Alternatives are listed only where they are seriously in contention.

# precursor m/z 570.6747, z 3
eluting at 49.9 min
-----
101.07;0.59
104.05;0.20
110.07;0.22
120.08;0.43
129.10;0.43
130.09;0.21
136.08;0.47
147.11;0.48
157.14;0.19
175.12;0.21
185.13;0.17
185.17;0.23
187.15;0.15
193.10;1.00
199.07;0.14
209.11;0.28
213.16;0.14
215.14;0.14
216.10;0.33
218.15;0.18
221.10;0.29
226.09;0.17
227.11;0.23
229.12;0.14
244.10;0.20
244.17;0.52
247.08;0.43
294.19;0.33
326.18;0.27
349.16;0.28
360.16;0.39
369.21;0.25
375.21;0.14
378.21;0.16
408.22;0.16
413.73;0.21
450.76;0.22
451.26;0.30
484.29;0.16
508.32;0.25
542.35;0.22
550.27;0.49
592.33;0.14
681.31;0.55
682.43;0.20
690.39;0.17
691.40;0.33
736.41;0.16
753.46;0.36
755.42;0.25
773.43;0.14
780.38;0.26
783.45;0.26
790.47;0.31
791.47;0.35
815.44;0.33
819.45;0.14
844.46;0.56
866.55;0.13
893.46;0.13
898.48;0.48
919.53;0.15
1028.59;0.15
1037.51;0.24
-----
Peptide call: RVLN[Deamidated]STTALALPEVPK
Reliability: high
Competing matches: none found
Chemical formula: C76H132N20O24
Calculated mass: 1708.9723 Da
Precursor mass error: +17.5 ppm
Explained intensity: 26%
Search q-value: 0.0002
Protein: Dihydrolipoyl dehydrogenase (lpdA, A0A1D2LH46)
Location: 162-177
Measured neutral mass: 1709.002 Da
Annotated peaks: 147.11 y1; 244.17 y2; 682.43 y6; 753.46 y7; 866.55 y8; 484.29 b4; 773.43 b7; 844.46 b8; 1028.59 b10; 129.10 y1-18; 130.09 y1-17; 120.08 b2-17(2+); 755.42 b7-18; 378.21 b7-18(2+); 413.73 b8-18(2+); 326.18 int(PEV)

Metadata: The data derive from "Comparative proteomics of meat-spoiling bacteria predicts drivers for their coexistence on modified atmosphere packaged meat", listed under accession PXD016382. Experimental condition: material: bacterial cells; medium: meat simulation medium; time: exponential growth phase. Proteolysis: trypsin. The instrument was Q Exactive HF-X, and the fragmentation method was HCD.